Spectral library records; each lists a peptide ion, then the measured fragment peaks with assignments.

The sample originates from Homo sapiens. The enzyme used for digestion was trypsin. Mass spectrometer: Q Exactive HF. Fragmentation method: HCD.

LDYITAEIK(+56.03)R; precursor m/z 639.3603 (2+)
101.071 = 0.02
110.072 = 0.05
120.081 = 0.06
126.092 = 0.02
136.076 = 0.78 <imm. Y>
140.107 = 0.26
157.134 = 0.04
169.098 = 0.03
175.120 = 0.20 <y1>
183.113 = 0.04
186.124 = 0.23
187.145 = 0.05 <int. IT-CO>
201.124 = 0.07 <a2>
214.120 = 0.07
215.140 = 0.04 <int. IT>
216.959 = 0.02
216.981 = 0.02
229.119 = 0.18 <b2>
249.160 = 0.15 <int. YI-CO>
251.103 = 0.04 <int. DY-CO>
277.155 = 0.04 <int. YI>
279.098 = 0.04 <int. DY>
296.162 = 0.03 <int. AEI-H2O>
303.261 = 0.03
314.172 = 0.03 <int. AEI>
326.199 = 0.02
342.214 = 0.05 <y2-NH3>
346.175 = 0.03
359.241 = 0.05 <y2>
364.187 = 0.03 <a3>
371.242 = 0.05
374.172 = 0.03 <b3-H2O>
377.182 = 0.02
378.206 = 0.02 <int. YIT>
392.183 = 0.26 <b3>
392.236 = 0.02
459.261 = 0.04
472.325 = 0.10 <y3>
475.223 = 0.02
477.273 = 0.02
571.358 = 0.04
601.369 = 0.15 <y4>
630.816 = 0.02
672.406 = 0.35 <y5>
729.427 = 0.03
734.353 = 0.05
741.466 = 0.02
746.382 = 0.04
755.444 = 0.03 <y6-H2O>
757.420 = 0.02
773.454 = 1.00 <y6>
785.490 = 0.06
802.925 = 0.03
820.480 = 0.04
868.535 = 0.02 <y7-H2O>
886.540 = 0.27 <y7>
900.517 = 0.06
932.546 = 0.03
1023.519 = 0.02
1049.604 = 0.14 <y8>
1063.583 = 0.13
1064.573 = 0.09
1065.562 = 0.02
1164.626 = 0.07 <y9>
Match probability: 90%

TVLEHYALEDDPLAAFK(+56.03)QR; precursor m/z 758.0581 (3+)
173.129 = 0.28 <a2>
175.120 = 0.13 <y1>
183.150 = 0.19 <int. PL-CO>
201.124 = 0.14 <b2>
211.145 = 0.10 <int. PL>
282.182 = 0.08 <int. PLA>
303.178 = 0.12 <y2>
303.239 = 0.06
314.171 = 0.06 <int. ALE>
317.688 = 0.05 <y4++>
353.215 = 0.05
388.226 = 0.06
420.163 = 0.05
427.263 = 0.04
473.190 = 0.04 <int. LEDD>
487.300 = 0.21 <y3>
493.792 = 0.15 <y8++>
540.308 = 0.03
549.208 = 0.05
564.333 = 0.04
580.310 = 0.08 <b5>
614.299 = 0.04
617.343 = 0.03 <y4-NH3>
634.369 = 0.49 <y4>
634.796 = 0.05 <b11-H2O++>
643.793 = 0.07
672.351 = 0.04
682.425 = 0.03
692.323 = 0.09 <b12++>
705.406 = 0.77 <y5>
727.384 = 0.04
731.388 = 0.08
736.428 = 0.06
743.370 = 0.14 <b6>
776.443 = 1.00 <y6>
814.411 = 0.19 <b7>
844.333 = 0.04
852.536 = 0.10
853.526 = 0.14
856.432 = 0.04
889.529 = 0.24 <y7>
927.495 = 0.20 <b8>
931.494 = 0.12
965.618 = 0.06
966.610 = 0.05
971.472 = 0.06 <y16-NH3++>
973.401 = 0.04
986.582 = 0.28 <y8>
1012.570 = 0.04
1014.457 = 0.09
1042.540 = 0.04
1056.538 = 0.10 <b9>
1068.474 = 0.04
1086.471 = 0.14
1094.661 = 0.03
1099.620 = 0.05
1115.626 = 0.06
1155.609 = 0.04
1171.573 = 0.08 <b10>
1172.609 = 0.08
1173.639 = 0.04
1183.522 = 0.04
1268.588 = 0.14 <b11-H2O>
1286.593 = 0.62 <b11>
Match probability: 90%